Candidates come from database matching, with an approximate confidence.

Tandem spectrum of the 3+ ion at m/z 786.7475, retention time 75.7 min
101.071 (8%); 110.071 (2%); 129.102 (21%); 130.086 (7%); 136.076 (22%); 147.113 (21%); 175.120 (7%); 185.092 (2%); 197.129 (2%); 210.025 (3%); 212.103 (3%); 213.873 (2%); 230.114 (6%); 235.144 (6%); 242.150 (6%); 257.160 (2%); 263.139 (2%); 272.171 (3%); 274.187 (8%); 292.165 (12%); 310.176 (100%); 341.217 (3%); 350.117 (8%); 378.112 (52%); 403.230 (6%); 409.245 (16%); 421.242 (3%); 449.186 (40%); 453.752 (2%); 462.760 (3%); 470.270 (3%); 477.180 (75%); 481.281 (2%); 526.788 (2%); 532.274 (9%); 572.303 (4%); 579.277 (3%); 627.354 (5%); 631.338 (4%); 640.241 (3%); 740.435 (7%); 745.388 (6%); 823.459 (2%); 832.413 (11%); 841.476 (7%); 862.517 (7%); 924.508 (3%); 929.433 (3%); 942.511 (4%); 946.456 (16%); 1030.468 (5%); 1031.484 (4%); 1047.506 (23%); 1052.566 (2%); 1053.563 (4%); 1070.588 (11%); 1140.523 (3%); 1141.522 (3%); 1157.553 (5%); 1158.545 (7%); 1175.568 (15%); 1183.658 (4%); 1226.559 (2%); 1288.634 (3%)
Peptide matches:
1. KQLQELTTQIQTNSNVEEVR (confidence 0.99)
Formula: C98H168N30O37
Precursor error: +0.8 ppm
Matched intensity: 31%
Protein match: K Homology domain-containing protein (DPMN_129122, A0A9D4H8G3)
Neutral mass: 2357.221 Da
Order taken from the database: K1-Q2, L3-E5
Labelled peaks: 175.120 -> y1, 274.187 -> y2, 403.230 -> y3, 532.274 -> y4, 631.338 -> y5, 745.388 -> y6, 832.413 -> y7, 946.456 -> y8, 1047.506 -> y9, 1175.568 -> y10, 1288.634 -> y11, 257.160 -> b2, 627.354 -> b5, 740.435 -> b6, 841.476 -> b7, 421.242 -> b7++, 942.511 -> b8, 1070.588 -> b9, 1183.658 -> b10, 929.433 -> y8-NH3, 1030.468 -> y9-NH3, 1157.553 -> y10-H2O, 1158.545 -> y10-NH3, 579.277 -> y10-H2O++, 481.281 -> b4-NH3, 823.459 -> b7-H2O, 924.508 -> b8-H2O, 462.760 -> b8-H2O++, 1052.566 -> b9-H2O, 1053.563 -> b9-NH3, 526.788 -> b9-H2O++, 101.071 -> imm(Q)

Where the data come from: The material is from Dreissena rostriformis bugensis. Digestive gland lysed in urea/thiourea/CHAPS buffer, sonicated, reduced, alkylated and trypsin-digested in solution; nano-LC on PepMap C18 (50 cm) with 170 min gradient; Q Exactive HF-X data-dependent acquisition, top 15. Proteins were proteolysed with trypsin. Which instrument? Q Exactive HF-X.